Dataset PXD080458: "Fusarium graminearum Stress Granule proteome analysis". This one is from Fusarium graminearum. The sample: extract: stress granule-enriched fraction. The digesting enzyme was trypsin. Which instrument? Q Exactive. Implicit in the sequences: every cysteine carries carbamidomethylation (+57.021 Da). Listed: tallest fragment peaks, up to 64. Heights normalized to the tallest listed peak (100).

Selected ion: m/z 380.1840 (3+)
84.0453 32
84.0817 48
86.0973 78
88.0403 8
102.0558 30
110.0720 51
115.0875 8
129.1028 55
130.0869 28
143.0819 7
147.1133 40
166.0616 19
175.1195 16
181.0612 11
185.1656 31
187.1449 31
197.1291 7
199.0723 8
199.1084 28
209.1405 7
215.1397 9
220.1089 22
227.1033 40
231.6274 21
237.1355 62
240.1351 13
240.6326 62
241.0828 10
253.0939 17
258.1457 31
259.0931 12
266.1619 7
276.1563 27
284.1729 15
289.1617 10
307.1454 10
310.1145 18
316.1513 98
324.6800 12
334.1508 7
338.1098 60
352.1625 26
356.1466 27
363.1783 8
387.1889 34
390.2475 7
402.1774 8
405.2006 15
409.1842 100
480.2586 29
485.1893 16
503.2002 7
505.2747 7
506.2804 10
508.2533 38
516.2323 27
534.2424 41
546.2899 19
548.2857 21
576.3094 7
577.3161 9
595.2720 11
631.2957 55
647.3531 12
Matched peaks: {"147.1133": "y1", "276.1563": "y2", "405.2006": "y3", "534.2424": "y4", "631.2957": "y5", "316.1513": "y5^2+", "237.1355": "b2", "352.1625": "b3", "409.1842": "b4", "508.2533": "b5", "129.1028": "y1-H2O", "130.0869": "y1-NH3", "258.1457": "y2-H2O", "387.1889": "y3-H2O", "516.2323": "y4-H2O", "307.1454": "y5-H2O^2+", "334.1508": "b3-H2O", "209.1405": "a2", "480.2586": "a5", "197.1291": "int VP", "199.1084": "int PE-CO", "227.1033": "int PE", "241.0828": "int EE-H2O", "253.0939": "int HD", "259.0931": "int EE", "310.1145": "int HDG", "356.1466": "int PEE", "485.1893": "int PEEE", "84.0453": "Imm-E-H2O", "84.0817": "Imm-K-NH3", "88.0403": "Imm-D", "102.0558": "Imm-E", "110.0720": "Imm-H"}
ID: VHDGVPEEEK
Match confidence: confident, 99%
Alternatives: nothing close
Modified residues: none
Precursor error: -0.0 ppm
Cleavages seen: 8 of 9
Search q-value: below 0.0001
From protein: Amidohydrolase-related domain-containing protein (FUG_LOCUS35168, A0A2H3FFR5)
Neutral mass: 1137.530 Da